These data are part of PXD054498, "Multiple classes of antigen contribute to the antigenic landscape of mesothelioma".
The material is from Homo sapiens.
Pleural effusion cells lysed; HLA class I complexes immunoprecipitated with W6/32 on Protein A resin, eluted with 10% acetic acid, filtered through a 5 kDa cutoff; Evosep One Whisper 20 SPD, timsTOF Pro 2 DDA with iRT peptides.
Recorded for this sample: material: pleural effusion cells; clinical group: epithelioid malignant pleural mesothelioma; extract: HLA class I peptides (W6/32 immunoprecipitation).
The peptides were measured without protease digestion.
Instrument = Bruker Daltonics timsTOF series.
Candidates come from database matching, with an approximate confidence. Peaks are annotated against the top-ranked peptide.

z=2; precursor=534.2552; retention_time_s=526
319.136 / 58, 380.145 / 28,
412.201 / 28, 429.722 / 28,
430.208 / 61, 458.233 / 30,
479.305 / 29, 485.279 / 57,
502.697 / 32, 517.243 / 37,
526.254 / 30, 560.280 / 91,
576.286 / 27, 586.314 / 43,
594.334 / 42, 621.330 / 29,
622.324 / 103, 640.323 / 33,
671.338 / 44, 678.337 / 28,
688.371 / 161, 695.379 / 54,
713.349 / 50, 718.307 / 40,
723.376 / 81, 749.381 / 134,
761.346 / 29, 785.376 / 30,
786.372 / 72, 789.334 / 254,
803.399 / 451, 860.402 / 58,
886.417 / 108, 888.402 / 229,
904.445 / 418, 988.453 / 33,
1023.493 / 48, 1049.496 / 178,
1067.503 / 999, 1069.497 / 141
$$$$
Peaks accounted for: y2 (319.136), b3 (380.145), y4 (560.280), b5 (621.330), y5-NH3 (671.338), y5 (688.371), b6 (749.381), y6-H2O (785.376), y6-NH3 (786.372), y6 (803.399), b7 (886.417), y7 (904.445), precursor (1067.503)
Top candidate: YTDKLQHY
Confidence in the match: 99%
Chemical formula: C49H70N12O15
Monoisotopic mass: 1066.5084 Da
Matched intensity: 59%
Cleavages seen: 7 of 7
Order not shown by the fragments: none